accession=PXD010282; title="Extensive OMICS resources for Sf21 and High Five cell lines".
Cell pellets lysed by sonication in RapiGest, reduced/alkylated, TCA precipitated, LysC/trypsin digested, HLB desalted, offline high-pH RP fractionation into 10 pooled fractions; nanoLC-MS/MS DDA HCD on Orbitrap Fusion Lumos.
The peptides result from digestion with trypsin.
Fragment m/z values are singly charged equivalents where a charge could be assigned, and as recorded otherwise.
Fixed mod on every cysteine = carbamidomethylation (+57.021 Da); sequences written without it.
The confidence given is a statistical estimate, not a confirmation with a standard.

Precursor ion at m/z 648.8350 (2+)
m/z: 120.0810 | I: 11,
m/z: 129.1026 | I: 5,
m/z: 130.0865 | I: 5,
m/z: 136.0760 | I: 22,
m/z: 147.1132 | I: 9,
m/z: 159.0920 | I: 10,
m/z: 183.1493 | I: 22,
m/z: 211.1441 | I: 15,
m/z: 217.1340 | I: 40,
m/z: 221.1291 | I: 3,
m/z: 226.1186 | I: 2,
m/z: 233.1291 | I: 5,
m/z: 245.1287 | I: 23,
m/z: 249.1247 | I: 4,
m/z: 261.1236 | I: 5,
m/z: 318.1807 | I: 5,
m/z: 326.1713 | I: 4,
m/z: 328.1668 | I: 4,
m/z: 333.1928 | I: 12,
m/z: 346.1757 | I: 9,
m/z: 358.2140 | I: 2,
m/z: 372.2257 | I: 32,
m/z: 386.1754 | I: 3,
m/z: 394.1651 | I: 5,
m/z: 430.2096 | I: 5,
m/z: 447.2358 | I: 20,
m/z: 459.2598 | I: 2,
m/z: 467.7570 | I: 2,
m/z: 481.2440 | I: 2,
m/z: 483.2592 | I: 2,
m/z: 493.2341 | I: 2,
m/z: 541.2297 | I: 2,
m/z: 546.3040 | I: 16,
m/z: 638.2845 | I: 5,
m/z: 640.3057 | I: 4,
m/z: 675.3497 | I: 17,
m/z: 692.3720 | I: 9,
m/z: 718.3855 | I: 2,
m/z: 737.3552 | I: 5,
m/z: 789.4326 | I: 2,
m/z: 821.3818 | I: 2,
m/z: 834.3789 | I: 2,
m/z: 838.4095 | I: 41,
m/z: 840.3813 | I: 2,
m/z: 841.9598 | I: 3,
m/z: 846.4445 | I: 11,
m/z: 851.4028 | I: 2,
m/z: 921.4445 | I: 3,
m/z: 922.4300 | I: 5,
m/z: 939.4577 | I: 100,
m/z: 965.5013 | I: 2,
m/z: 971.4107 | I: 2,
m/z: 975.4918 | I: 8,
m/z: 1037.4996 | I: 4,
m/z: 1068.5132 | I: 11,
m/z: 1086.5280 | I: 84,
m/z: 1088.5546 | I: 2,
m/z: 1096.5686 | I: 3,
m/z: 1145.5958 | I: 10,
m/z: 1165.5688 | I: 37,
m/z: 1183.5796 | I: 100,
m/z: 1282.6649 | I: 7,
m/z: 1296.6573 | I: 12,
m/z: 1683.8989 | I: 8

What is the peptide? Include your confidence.
1. IPFTYEVNWK | 0.99

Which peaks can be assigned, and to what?
- 120.0810: immonium F
- 129.1026: y1-H2O+
- 130.0865: y1-NH3+
- 136.0760: immonium Y
- 147.1132: y1+
- 159.0920: immonium W
- 183.1493: a2+
- 211.1441: b2+
- 217.1340: int. PF-CO
- 221.1291: int. FT-CO
- 245.1287: int. PF
- 249.1247: int. FT
- 328.1668: int. PFT-H2O
- 333.1928: y2+
- 346.1757: int. PFT
- 358.2140: b3+
- 430.2096: y3-NH3+
- 447.2358: y3+
- 459.2598: b4+
- 541.2297: int. FTYE
- 546.3040: y4+
- 638.2845: int. PFTYE
- 675.3497: y5+
- 737.3552: int. PFTYEV
- 821.3818: y6-NH3+
- 838.4095: y6+
- 921.4445: y7-H2O+
- 922.4300: y7-NH3+
- 939.4577: y7+
- 1068.5132: y8-H2O+
- 1086.5280: y8+
- 1165.5688: y9-H2O+
- 1183.5796: y9+
- 1296.6573: precursor+

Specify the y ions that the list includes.
y1, y2, y3, y4, y5, y6, y7, y8 and y9.

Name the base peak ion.
The peak at m/z 939.4577 is y7+: the last 7 residues (TYEVNWK), charge 1+.

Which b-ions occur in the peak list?
b2, b3 and b4.

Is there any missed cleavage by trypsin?
No.